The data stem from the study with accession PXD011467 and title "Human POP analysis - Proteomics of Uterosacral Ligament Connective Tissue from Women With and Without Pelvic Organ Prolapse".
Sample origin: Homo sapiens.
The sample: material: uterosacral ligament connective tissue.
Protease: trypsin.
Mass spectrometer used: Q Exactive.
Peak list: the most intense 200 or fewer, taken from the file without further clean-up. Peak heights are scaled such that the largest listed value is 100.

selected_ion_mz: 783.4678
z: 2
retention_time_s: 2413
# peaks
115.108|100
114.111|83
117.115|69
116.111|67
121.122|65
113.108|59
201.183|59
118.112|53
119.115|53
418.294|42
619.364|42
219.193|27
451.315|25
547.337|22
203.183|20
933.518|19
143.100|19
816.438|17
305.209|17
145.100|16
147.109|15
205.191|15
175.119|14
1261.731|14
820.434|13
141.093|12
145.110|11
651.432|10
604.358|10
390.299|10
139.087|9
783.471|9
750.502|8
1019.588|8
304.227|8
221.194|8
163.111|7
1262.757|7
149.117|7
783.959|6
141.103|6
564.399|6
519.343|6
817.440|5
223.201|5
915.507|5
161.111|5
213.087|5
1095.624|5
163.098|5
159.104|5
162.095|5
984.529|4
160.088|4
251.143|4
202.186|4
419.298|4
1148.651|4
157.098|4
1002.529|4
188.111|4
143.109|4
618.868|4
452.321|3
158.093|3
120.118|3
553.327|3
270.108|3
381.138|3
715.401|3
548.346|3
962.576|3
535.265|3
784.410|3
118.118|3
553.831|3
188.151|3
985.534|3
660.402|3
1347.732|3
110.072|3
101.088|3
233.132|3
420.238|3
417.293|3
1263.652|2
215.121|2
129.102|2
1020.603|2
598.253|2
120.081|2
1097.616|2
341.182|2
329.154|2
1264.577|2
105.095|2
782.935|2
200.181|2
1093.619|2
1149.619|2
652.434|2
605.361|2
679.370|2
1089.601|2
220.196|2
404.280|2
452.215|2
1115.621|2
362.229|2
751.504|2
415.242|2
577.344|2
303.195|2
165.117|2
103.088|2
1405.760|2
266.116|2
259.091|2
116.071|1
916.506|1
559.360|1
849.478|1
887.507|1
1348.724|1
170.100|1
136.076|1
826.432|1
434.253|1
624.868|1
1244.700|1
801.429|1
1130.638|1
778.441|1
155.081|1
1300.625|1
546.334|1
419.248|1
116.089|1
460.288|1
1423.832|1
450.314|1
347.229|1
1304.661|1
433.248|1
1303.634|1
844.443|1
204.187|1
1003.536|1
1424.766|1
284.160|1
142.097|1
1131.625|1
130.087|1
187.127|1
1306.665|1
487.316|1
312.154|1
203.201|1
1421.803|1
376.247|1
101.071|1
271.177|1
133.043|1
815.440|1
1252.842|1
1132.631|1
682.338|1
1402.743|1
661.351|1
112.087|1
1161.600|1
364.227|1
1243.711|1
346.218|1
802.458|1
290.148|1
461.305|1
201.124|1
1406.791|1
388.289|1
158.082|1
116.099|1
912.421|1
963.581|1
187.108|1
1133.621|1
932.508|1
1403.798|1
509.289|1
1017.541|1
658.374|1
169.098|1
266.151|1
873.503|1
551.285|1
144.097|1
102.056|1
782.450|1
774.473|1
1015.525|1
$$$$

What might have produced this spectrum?
(+304.21)-LEGPDVSLK(+304.21) (prob. 0.99)

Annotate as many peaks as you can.
* 451.32 = y1 +K(+304.21)
* 564.40 = y2 +L
* 651.43 = y3 +S
* 750.50 = y4 +V
* 962.58 = y6 +PD
* 1019.59 = y7 +G
* 1148.65 = y8 +E
* 418.29 = b1 +(+304.21)-L
* 547.34 = b2 +E
* 604.36 = b3 +G
* 816.44 = b5 +PD
* 915.51 = b6 +V
* 1002.53 = b7 +S
* 1115.62 = b8 +L
* 1130.64 = y8-H2O
* 1131.63 = y8-NH3
* 984.53 = b7-H2O
* 1097.62 = b8-H2O
* 390.30 = a1
* 519.34 = a2
* 887.51 = a6
* 774.47 = parent-H2O 2+
* 783.47 = parent 2+
* 270.11 = internal GPD
* 312.15 = internal PDV
* 102.06 = imm E
* 305.21 = tag ion
* 113.11 = reporter ion
* 114.11 = reporter ion
* 115.11 = reporter ion
* 116.11 = reporter ion
* 117.12 = reporter ion
* 118.11 = reporter ion
* 118.12 = reporter ion
* 119.12 = reporter ion
* 120.12 = reporter ion
* 121.12 = reporter ion
* 419.30 = b1 M+1
* 452.32 = y1 M+1
* 605.36 = b3 M+1
* 652.43 = y3 M+1
* 751.50 = y4 M+1
* 817.44 = b5 M+1
* 916.51 = b6 M+1
* 963.58 = y6 M+1
* 985.53 = b7-H2O M+1
* 1003.54 = b7 M+1
* 1132.63 = y8-NH3 M+1

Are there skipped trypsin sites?
No missed sites.

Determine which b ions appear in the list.
b1, b2, b3, b5, b6, b7 and b8.